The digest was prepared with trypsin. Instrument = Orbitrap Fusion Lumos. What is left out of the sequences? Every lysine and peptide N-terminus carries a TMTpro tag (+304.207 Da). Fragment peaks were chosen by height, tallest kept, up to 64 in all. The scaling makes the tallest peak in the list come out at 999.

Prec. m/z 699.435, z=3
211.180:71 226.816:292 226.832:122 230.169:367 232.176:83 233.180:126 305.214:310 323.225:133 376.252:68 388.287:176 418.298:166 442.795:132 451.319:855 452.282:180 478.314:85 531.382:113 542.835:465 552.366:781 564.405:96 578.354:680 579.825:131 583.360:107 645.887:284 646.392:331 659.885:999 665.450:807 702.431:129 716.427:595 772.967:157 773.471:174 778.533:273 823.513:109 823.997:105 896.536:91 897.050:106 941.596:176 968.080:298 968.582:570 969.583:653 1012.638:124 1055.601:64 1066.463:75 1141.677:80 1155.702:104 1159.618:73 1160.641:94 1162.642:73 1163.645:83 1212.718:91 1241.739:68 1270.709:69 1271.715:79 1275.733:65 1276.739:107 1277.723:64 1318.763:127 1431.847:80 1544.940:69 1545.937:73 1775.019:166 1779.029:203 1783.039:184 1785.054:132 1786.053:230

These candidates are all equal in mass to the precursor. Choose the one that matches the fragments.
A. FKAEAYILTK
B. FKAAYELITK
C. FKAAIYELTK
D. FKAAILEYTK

A
The b and y ion matches total 20 for A, 15 for B, 12 for C and 9 for D.

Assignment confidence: high, 99%
Assigned peaks: 305.214 -> tag ion, 442.795 -> b2(2+), 451.319 -> y1, 452.282 -> b1, 478.314 -> b3(2+), 542.835 -> b4(2+), 552.366 -> y2, 578.354 -> b5(2+), 659.885 -> b6(2+), 665.450 -> y3, 716.427 -> b7(2+), 772.967 -> b8(2+), 773.471 -> b8(2+) isotope, 778.533 -> y4, 941.596 -> y5, 1012.638 -> y6, 1141.677 -> y7, 1155.702 -> b5, 1212.718 -> y8, 1318.763 -> b6, 1431.847 -> b7, 1544.940 -> b8, 1545.937 -> b8 isotope